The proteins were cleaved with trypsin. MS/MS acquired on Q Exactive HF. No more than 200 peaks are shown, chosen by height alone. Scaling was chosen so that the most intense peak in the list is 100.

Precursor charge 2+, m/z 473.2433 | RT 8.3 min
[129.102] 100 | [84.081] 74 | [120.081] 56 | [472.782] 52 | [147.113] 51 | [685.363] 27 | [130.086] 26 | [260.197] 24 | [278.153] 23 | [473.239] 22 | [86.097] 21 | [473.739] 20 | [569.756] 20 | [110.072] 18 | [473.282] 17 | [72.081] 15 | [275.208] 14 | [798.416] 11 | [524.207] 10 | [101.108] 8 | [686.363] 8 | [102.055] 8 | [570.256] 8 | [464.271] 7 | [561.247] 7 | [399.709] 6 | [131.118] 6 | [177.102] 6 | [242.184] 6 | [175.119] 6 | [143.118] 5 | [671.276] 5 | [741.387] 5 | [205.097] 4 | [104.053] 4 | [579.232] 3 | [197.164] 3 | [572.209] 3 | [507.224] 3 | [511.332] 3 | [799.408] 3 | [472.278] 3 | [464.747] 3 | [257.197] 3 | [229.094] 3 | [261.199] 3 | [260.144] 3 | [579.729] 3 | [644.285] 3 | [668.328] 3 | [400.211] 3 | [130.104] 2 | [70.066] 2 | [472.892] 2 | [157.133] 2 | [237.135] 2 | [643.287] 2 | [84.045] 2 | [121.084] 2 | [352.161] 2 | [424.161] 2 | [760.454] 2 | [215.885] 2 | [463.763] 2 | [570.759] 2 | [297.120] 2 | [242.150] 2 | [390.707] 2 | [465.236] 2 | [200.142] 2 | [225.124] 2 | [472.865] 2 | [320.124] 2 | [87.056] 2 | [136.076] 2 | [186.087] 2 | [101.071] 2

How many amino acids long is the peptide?
8 residues long.

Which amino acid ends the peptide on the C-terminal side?
Lysine, K.

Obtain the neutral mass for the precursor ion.
Take the m/z, subtract 1.00728, multiply what remains by 2, and you get 944.472 Da.

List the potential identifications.
FGDDHVKK [very strong]

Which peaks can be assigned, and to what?
147.113: y1; 275.208: y2; 511.332: y4; 741.387: y6; 798.416: y7; 399.709: y7++; 205.097: b2; 320.124: b3; 572.209: b5; 671.276: b6; 129.102: y1-H2O; 130.086: y1-NH3; 257.197: y2-H2O; 390.707: y7-H2O++; 177.102: a2; 643.287: a6; 473.239: precursor++; 352.161: int DHV; 72.081: Imm-V; 84.081: Imm-K-NH3; 101.108: Imm-K; 110.072: Imm-H; 120.081: Imm-F; 121.084: Imm-F isotope; 130.104: y1-H2O isotope; 400.211: y7++ isotope; 473.739: precursor++ isotope

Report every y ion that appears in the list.
y1, y2, y4, y6 and y7.

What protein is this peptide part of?
acetate--CoA ligase (100114726, A0A7M7G162), residues 400 to 407.

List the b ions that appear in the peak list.
b2, b3, b5 and b6.

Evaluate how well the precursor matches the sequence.
Taking 473.2431 as the calculated m/z, the error equals +0.5 ppm.